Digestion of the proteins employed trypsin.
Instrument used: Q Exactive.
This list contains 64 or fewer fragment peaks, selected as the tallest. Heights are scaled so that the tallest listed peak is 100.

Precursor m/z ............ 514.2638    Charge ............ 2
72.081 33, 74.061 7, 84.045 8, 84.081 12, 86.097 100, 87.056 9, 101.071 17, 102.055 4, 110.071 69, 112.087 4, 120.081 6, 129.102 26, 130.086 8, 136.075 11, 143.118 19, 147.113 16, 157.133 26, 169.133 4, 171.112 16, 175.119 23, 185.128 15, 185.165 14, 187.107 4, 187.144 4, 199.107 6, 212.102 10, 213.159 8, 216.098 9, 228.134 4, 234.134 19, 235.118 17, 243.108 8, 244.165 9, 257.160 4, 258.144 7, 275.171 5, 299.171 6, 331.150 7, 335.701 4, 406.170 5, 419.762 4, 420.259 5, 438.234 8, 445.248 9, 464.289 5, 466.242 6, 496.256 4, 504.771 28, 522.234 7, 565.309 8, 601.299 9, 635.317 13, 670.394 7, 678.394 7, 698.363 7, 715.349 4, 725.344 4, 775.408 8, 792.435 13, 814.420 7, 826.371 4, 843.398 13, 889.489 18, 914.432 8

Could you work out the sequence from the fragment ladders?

The precursor, m/z 514.2638 with charge state 2+, has neutral mass 1026.513 Da.

In the y series, reading runs from the C-terminus and begins at water plus a proton (19.018):
y1 147.113: +128.095 = K
y2 275.171: +128.058 = Q
y3 438.234: +163.063 = Y
y4 601.299: +163.065 = Y
y6 843.398: +242.099 = maybe N + Q; order not shown
y7 914.432: +71.034 = A
Gap from the last y ion to MH+: 113.09 = L/I

The b series is read from the N-terminus and starts from a proton (1.007):
b2 185.128: +184.121 = maybe A + L/I; order not shown
b3 299.171: +114.043 = N

Given the precursor mass, the b ion at 299.171 and the y ion at 601.299 break bonds that are 128.06 apart: Q

The peptide that matches is LANQYYQK, with a calculated mass of 1026.513 Da. The mass differences alone cannot distinguish L from I.

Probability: 0.99
Fragment ions: 84.045 (immonium Q-NH3), 84.081 (immonium K-NH3), 86.097 (immonium L/I), 87.056 (immonium N), 101.071 (immonium Q), 129.102 (y1-H2O+), 130.086 (y1-NH3+), 136.075 (immonium Y), 147.113 (y1+), 157.133 (a2+), 185.128 (b2+), 257.160 (y2-H2O+), 258.144 (y2-NH3+), 275.171 (y2+), 299.171 (b3+), 406.170 (internal NQY), 438.234 (y3+), 601.299 (y4+), 826.371 (y6-NH3+), 843.398 (y6+), 914.432 (y7+)
Apparently also in the isolation window: HPNIVQYR, charge 2, m/z 513.78; its peaks: 175.119 (y1+), 235.118 (b2+), 466.242 (y3+), 565.309 (y4+), 678.394 (y5+), 792.435 (y6+), 889.489 (y7+)